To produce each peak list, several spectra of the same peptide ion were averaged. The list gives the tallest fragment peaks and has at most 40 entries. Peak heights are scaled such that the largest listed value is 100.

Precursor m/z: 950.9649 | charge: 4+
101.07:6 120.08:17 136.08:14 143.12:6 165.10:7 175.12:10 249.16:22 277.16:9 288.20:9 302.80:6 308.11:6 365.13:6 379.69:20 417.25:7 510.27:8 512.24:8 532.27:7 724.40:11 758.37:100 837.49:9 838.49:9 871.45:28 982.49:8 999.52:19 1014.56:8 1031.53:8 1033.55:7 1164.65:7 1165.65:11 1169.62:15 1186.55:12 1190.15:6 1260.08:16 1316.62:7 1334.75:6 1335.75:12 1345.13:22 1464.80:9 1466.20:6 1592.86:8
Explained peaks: {"y1 +R": 175.12, "y2 +I": 288.20, "y3 +E": 417.25, "y4 +D": 532.27, "y6 +PE": 758.37, "y6++": 379.69, "y7 +L": 871.45, "y8 +Q": 999.52, "y10 +GI": 1169.62, "b2 +LY": 277.16, "b20++": 1186.55, "b21++ +F": 1260.08, "b22++ +I": 1316.62, "b23++ +G": 1345.13, "y8-NH3": 982.49, "a2": 249.16, "imm Q": 101.07, "imm F": 120.08, "imm Y": 136.08}
Candidate: LYSADWDRPWGDEKPHSTMVFIGIQLPEDEIR
Estimated probability: 90%
Elemental formula: C172H254N44O52S | Calculated monoisotopic mass: 3799.8304 Da | Intensity explained: 68% | Bond coverage: 12 of 31

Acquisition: Species: Escherichia coli. Precursor fragmentation: HCD.